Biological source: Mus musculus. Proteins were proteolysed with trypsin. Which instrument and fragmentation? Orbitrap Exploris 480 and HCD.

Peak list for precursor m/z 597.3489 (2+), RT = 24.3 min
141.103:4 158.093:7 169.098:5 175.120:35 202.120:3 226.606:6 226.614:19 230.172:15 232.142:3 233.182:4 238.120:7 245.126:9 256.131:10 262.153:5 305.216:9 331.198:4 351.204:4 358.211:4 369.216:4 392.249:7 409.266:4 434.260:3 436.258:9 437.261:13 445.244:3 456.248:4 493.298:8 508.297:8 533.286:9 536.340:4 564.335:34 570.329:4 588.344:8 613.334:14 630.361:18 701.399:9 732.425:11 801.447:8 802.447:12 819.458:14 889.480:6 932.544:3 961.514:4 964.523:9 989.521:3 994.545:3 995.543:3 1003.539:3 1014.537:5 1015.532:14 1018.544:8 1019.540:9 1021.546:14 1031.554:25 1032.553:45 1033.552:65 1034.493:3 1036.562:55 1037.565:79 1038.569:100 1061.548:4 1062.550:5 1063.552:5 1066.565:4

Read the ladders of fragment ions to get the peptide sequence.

Neutral precursor mass: 1192.683 Da, from m/z 597.3489 at charge 2+.

y series (read from the C-terminus; start 19.018, water plus a proton):
y1 175.120: +156.102 = R
y2 262.153: +87.033 = S
y? 630.361: +368.208 = a gap (residues unknown)
y? 701.399: +71.038 = A
y? 802.447: +101.048 = T
The whole peptide (MH+) lies 391.24 above the last y ion, matching S with the terminal +304.21

Reading the b ions from the N-terminus, with a proton (1.007) as the start:
b1 392.249: +391.242 = S with the terminal +304.21
b2 493.298: +101.049 = T
b3 564.335: +71.037 = A
b5 732.425: +168.090 = a gap that may be A + P (this step gives no order)
b6 819.458: +87.033 = S
b7 932.544: +113.086 = L/I
Beyond the last b ion, up to the whole peptide (MH+, less water): 243.14 = a gap that may be R + S (this step gives no order)

Partial sequence: [+304.2071]-STA[168.090 Da]SLSR. Mass does not tell L from I, so L stands for either.

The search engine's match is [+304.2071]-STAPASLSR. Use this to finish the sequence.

168.090: PA, 168.090 by calculation
Whole peptide: calculated 1192.674 Da, measured 1192.683.

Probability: 0.99
Peak annotations:
y1-NH3 158.093
y1 175.120
PAS-H2O internal 238.120
y2-NH3 245.126
PAS internal 256.131
y2 262.153
whole tag 305.216
y7²⁺ 351.204
y3-NH3 358.211
PASL internal 369.216
b1 392.249
y4-NH3 445.244
PASLS internal 456.248
b2 493.298
a3 536.340
b3 564.335
prec-H2O²⁺ 588.344
y6-NH3 613.334
y6 630.361
y7 701.399
b5 732.425
b6-H2O 801.447
y8 802.447
b6 819.458
b7 932.544